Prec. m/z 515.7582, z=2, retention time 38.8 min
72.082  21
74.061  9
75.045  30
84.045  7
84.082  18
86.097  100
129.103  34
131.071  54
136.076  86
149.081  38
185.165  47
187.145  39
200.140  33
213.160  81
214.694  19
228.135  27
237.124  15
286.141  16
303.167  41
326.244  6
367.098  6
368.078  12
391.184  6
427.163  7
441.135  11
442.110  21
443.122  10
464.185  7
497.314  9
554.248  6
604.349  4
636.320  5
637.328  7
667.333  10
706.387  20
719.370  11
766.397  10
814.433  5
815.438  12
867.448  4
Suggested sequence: YTVLYDEK [secure]
Mods: none | Calculated mass: 1029.5019 Da | Precursor mass error: -0.0 ppm | Bond coverage: 5 of 7 | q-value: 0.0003 | From protein: Uncharacterized protein (PF3D7_1135400, Q8II11) | Taxon: Plasmodium falciparum | Observed mass: 1029.502 Da
Peak labels:
72.08 immonium V
74.06 immonium T
84.05 immonium E-H2O
84.08 immonium K-NH3
86.10 immonium L/I
129.10 y1-H2O
136.08 immonium Y
237.12 a2
391.18 y3
554.25 y4
667.33 y5
766.40 y6
867.45 y7

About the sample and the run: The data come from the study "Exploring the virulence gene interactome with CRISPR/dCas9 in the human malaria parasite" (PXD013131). Species: Plasmodium falciparum 3D7. Digested with trypsin. Spectra were acquired by HCD fragmentation; the instrument was Q Exactive HF-X.